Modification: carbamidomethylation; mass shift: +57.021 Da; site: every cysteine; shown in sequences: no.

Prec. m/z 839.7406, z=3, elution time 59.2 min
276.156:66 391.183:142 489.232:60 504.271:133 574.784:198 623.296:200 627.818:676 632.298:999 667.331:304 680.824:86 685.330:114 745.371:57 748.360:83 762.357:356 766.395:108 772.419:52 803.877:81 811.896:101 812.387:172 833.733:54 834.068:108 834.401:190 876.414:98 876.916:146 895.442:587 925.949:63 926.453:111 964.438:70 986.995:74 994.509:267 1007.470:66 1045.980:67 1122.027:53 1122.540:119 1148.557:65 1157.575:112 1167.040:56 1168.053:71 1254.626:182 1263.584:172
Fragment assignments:
y2	276.156
y3	391.183
y4	504.271
y5	667.331
y6	766.395
y7	895.442
y8	994.509
y9	1157.575
y10	1254.626
y10++	627.818
y11++	685.330
y19++	1167.040
b7	772.419
b10	1148.557
b10++	574.784
b11	1263.584
b11++	632.298
b12++	680.824
b13++	762.357
b14++	811.896
b15++	876.414
b16++	925.949
b17++	1007.470
b11-H2O++	623.296
prec-H2O+++	833.733
prec-NH3+++	834.068
internal-PYVE	489.232
prec-NH3+++ 13C	834.401
b15++ 13C	876.916
b16++ 13C	926.453
Sequence: LADKDKTDFNDPYVEVYIDEK
Est. probability: 0.99
Lower-ranked matches: -
Calculated monoisotopic mass: 2516.1959 Da; Error: +1.6 ppm; Matched intensity: 87%; Backbone bonds with an ion: 12 of 20; Precursor neutral mass: 2516.200 Da

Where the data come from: Sample: Adineta vaga. The sample: material: whole animal soluble protein extract. Digestion of the proteins employed trypsin. Note that the instrument was timsTOF Pro.